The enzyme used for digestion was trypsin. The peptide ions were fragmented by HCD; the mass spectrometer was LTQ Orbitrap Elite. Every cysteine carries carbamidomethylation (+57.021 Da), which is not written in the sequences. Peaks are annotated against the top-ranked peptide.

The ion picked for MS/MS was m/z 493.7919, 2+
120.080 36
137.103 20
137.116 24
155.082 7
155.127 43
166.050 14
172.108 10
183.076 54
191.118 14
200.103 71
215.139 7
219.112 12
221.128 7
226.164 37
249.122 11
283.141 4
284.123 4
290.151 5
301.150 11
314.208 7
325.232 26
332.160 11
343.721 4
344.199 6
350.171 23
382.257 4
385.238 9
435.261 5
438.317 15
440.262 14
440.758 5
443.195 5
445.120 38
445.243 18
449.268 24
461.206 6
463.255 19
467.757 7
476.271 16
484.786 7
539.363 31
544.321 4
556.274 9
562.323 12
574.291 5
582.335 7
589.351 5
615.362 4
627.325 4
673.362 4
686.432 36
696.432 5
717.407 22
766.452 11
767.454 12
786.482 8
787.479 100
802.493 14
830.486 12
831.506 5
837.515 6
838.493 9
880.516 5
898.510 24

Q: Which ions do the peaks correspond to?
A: y1 at 155.127, y2 at 226.164, y3 at 325.232, y4 at 438.317, y5 at 539.363, y6 at 686.432, y6(2+) at 343.721, y7 at 787.479, b2 at 200.103, b3 at 301.150, y1-H2O at 137.116, y7-H2O(2+) at 385.238, y8-NH3 at 898.510, y8-H2O(2+) at 449.268, b2-NH3 at 183.076, b3-H2O at 283.141, b3-NH3 at 284.123, a2 at 172.108, parent-H2O(2+) at 484.786, internal TL at 215.139, internal TF-CO at 221.128, internal TF at 249.122, internal TLV at 314.208, internal TFT-H2O at 332.160, internal TFT at 350.171, internal TFTL at 463.255, imm F at 120.080

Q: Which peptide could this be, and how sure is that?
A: AQTFTLVAK(+8.01)
Match confidence: high, 99%

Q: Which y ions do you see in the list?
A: y1, y2, y3, y4, y5, y6 and y7.

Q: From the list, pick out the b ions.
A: b2 and b3.

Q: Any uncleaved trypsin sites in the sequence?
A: Zero.